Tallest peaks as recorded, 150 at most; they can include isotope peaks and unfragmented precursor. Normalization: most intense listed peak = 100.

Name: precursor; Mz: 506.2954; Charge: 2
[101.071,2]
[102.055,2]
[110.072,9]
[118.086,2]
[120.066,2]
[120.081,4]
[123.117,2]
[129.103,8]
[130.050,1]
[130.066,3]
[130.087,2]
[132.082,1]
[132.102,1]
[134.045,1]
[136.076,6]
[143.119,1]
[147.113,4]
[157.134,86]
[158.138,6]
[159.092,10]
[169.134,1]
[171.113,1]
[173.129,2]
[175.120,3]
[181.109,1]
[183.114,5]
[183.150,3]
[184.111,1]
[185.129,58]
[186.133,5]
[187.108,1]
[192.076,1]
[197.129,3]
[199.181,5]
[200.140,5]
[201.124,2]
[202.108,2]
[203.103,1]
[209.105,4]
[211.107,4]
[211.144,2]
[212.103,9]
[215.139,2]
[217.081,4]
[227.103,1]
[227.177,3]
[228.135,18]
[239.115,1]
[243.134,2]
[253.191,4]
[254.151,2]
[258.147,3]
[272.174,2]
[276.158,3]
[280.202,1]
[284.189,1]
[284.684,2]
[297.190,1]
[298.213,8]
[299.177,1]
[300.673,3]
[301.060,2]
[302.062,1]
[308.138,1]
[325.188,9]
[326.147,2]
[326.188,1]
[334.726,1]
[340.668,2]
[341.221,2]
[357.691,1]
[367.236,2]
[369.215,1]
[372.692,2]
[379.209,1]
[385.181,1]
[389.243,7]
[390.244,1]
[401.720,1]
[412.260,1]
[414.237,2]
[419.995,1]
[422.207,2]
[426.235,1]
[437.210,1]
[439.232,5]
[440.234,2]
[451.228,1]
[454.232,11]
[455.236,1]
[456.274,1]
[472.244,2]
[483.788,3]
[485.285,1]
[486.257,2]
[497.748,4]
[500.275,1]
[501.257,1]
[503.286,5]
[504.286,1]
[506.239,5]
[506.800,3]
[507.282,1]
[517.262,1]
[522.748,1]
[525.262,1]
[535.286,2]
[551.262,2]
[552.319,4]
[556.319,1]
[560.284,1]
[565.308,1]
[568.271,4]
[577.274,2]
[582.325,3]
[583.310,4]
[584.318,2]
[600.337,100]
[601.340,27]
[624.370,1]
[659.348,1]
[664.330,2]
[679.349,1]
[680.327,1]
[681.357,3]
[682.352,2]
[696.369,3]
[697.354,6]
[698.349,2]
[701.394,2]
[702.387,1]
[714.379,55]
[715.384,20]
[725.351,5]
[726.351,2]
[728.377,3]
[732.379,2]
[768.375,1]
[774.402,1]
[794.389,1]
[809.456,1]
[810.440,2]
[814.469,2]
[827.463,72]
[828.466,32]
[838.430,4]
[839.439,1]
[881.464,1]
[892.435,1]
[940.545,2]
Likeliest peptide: ALLNPNLEK - 0.99
Theoretical neutral mass: 1010.5760 Da
Mass error: +0.2 ppm
Explained intensity: 74%
Cleavages seen: 8 of 8
Source protein: Lysozyme-like protein 4 (LYZL4, Q96KX0)
Organism: Homo sapiens
Observed mass: 1010.576 Da
Fragment ions: {"102.055": "Imm-E", "129.103": "y1-H2O", "130.087": "y1-NH3", "147.113": "y1", "157.134": "a2", "158.138": "a2 isotope", "185.129": "b2", "186.133": "b2 isotope", "199.181": "internal LL-CO", "200.140": "internal LN-CO", "212.103": "internal NP", "215.139": "internal LE-CO", "227.177": "internal LL", "228.135": "internal LN", "243.134": "internal LE", "258.147": "y2-H2O", "276.158": "y2", "280.202": "b3-H2O", "298.213": "b3", "300.673": "y5(2+)", "325.188": "internal LNP", "326.147": "internal NPN", "326.188": "internal LNP isotope", "341.221": "internal LLN", "357.691": "y6(2+)", "389.243": "y3", "390.244": "y3 isotope", "412.260": "b4", "414.237": "y7(2+)", "439.232": "internal LNPN", "440.234": "internal LNPN isotope", "454.232": "internal PNLE", "455.236": "internal PNLE isotope", "486.257": "y4-NH3", "503.286": "y4", "504.286": "y4 isotope", "582.325": "y5-H2O", "583.310": "y5-NH3", "584.318": "y5-NH3 isotope", "600.337": "y5", "601.340": "y5 isotope", "696.369": "y6-H2O", "697.354": "y6-NH3", "714.379": "y6", "715.384": "y6 isotope", "809.456": "y7-H2O", "810.440": "y7-NH3", "827.463": "y7", "828.466": "y7 isotope", "940.545": "y8"}

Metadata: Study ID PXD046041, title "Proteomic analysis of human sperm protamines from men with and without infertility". Sample from Homo sapiens. The sample: material: sperm; extract: acid-extracted protamines, gel bands of protamine 1 and 2. The peptides result from digestion with trypsin. Data were collected on Orbitrap Fusion Lumos.